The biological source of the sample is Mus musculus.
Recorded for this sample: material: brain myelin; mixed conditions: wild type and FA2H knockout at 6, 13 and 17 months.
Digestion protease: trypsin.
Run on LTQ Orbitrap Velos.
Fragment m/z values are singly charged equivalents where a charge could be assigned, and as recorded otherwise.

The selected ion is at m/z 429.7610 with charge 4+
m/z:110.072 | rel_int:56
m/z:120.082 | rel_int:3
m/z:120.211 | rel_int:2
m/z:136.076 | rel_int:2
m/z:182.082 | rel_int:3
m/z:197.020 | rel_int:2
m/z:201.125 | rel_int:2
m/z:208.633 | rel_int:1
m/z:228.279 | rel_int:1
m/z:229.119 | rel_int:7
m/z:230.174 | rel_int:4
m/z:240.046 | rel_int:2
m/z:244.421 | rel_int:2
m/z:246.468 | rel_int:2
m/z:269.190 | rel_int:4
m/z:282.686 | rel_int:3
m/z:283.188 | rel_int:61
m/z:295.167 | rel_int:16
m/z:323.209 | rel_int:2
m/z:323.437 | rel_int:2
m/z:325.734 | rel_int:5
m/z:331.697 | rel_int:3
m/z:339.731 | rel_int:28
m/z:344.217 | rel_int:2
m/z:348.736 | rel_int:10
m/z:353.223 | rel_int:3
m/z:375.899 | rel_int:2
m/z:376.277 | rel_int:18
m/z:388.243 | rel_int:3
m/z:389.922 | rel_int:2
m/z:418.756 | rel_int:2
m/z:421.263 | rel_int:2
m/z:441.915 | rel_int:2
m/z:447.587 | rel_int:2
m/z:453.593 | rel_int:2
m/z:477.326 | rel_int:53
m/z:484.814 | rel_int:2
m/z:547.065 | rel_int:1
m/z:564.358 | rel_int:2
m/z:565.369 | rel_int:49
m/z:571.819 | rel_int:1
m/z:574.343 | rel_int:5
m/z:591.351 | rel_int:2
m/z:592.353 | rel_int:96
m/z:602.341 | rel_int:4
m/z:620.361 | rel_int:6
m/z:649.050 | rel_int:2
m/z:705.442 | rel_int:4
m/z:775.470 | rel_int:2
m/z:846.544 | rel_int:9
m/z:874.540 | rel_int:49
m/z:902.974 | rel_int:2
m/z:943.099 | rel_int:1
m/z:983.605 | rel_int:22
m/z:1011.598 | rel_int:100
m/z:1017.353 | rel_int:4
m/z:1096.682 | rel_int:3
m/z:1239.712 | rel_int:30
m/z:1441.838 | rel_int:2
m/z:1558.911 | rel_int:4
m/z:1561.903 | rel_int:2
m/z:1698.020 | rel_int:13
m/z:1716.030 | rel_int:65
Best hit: [+229.1629]-RFELVHIDTK[+229.1629] (0.99)
Modifications: a TMT 6/10/11-plex tag on the N-terminus and a TMT 6/10/11-plex tag on K10; Chemical formula: C73[13C]8H132N18[15N]2O20; Error: +0.8 ppm; Share of listed intensity explained: 68%; Bonds covered: 7 of 9; Protein: Disheveled-associated activator of morphogenesis 1 (Daam1, Q8BPM0); Protein positions: 349-358; Residues whose order the peaks leave open: R1-E3
Peak assignments: immonium H 110.072 | immonium F 120.082 | internal ID-CO 201.125 | internal ID 229.119 | tag ion 230.174 | b3++ 331.697 | y4-H2O++ 344.217 | y4++ 353.223 | y1+ 376.277 | b4++ 388.243 | b9+++ 447.587 | y2+ 477.326 | y3-H2O+ 574.343 | y3+ 592.353 | b8++ 620.361 | y4+ 705.442 | b4+ 775.470 | a5+ 846.544 | b5+ 874.540 | a6+ 983.605 | b6+ 1011.598 | b8+ 1239.712 | precursor+ 1716.030